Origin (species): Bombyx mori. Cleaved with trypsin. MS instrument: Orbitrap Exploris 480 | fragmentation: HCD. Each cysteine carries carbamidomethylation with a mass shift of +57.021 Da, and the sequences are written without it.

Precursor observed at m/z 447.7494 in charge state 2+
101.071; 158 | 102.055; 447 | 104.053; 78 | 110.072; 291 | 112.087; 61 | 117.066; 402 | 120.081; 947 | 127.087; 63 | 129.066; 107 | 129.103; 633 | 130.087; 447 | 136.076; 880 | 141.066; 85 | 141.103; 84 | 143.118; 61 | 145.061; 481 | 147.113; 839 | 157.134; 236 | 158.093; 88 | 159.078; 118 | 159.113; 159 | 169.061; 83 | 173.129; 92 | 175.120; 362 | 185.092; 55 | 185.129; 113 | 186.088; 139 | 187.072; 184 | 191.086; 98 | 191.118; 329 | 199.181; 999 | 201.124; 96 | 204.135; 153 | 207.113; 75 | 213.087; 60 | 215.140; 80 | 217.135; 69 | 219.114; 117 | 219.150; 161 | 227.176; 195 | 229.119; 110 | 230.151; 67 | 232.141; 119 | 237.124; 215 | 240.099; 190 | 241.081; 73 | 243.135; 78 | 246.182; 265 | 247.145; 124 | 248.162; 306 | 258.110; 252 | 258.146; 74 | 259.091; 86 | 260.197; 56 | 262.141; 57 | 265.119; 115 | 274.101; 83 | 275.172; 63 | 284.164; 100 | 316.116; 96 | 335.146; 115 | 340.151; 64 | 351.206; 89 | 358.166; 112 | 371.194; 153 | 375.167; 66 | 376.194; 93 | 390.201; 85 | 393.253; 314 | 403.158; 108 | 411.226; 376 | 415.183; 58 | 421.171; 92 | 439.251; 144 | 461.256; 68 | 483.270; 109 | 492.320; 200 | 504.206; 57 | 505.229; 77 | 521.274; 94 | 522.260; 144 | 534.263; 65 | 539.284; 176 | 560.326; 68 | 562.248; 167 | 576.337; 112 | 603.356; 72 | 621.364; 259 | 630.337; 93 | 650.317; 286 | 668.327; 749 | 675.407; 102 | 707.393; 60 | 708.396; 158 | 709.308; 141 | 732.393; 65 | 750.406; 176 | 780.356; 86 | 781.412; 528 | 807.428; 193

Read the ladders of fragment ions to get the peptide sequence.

Taking the precursor at m/z 447.7494 with its charge of 2+, we get a neutral mass of 893.484 Da.

Series: y; read from: C-terminus; start: water plus a proton (19.018):
y1 147.113: +128.095 = K
y2 248.162: +101.049 = T
y3 411.226: +163.064 = Y
y4 539.284: +128.058 = Q
y5 668.327: +129.043 = E
y6 781.412: +113.085 = L/I
MH+ - last y ion: 113.08 = L/I

This spectrum was matched to LLEQYTK, which has a computed mass of 893.486 Da. The steps do not tell L from I, so the letters chosen there are not shown by the ladders.

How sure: 99%
Ions assigned:
ion	m/z
a(2)	199.181
imm Y	136.076
y(1)	147.113
y(5)	668.327
y(1)-H2O	129.103
y(6)	781.412
y(1)-NH3	130.087
imm E	102.055
y(3)	411.226
y(2)	248.162
y(5)-H2O	650.317
b(2)	227.176
y(4)	539.284
imm Q	101.071
int LEQ	371.194
y(4)-NH3	522.260
y(4)-H2O	521.274
int EQY	421.171
y(2)-H2O	230.151